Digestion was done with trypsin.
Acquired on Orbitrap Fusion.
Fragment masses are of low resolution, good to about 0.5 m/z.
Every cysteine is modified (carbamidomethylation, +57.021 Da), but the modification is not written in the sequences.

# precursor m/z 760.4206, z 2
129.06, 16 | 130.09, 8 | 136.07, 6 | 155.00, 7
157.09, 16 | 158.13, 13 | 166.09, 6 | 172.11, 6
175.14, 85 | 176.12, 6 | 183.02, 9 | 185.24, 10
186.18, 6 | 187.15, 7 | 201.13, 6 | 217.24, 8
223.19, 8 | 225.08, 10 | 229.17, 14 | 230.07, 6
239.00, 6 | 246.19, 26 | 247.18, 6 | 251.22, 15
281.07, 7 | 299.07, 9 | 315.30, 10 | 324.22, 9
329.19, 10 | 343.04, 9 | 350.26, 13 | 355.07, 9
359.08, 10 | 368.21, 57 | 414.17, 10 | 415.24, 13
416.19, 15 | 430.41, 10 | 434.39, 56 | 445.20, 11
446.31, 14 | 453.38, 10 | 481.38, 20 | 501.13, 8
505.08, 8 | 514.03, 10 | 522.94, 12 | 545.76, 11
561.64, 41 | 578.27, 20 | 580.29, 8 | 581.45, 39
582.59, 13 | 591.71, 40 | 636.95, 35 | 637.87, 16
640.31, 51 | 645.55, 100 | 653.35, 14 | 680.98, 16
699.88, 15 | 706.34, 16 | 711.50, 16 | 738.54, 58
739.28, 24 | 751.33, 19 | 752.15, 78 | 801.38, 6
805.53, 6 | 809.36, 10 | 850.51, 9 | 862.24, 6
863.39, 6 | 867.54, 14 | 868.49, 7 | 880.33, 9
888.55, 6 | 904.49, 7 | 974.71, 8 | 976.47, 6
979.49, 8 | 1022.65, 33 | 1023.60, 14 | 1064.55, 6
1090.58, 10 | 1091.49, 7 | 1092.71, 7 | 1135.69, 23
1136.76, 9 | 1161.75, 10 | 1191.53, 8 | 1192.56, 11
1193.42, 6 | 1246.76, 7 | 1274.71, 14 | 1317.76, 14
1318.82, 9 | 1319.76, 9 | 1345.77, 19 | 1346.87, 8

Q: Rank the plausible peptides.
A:
1) TEHLGDRAPIALAR - 0.99

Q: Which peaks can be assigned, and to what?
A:
y1-H2O	157.09
y1	175.14
y2-NH3	229.17
y2	246.19
b3-H2O	350.26
b3	368.21
y4	430.41
y8(2+)	434.39
a4	453.38
b4	481.38
b11(2+)	581.45
y6	640.31
y12(2+)	645.55
b6	653.35
y7	711.50
p-H2O(2+)	751.33
b7	809.36
b8-NH3	863.39
y8	867.54
y8 13C	868.49
b8	880.33
y10-NH3	1022.65
y10-NH3 13C	1023.60
b10	1090.58
b10 13C	1091.49
y11-NH3	1135.69
y11-NH3 13C	1136.76
b11	1161.75
a12	1246.76
b12	1274.71
a13	1317.76
b13	1345.77
b13 13C	1346.87

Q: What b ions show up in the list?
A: b3, b4, b6, b7, b8, b10, b11, b12 and b13.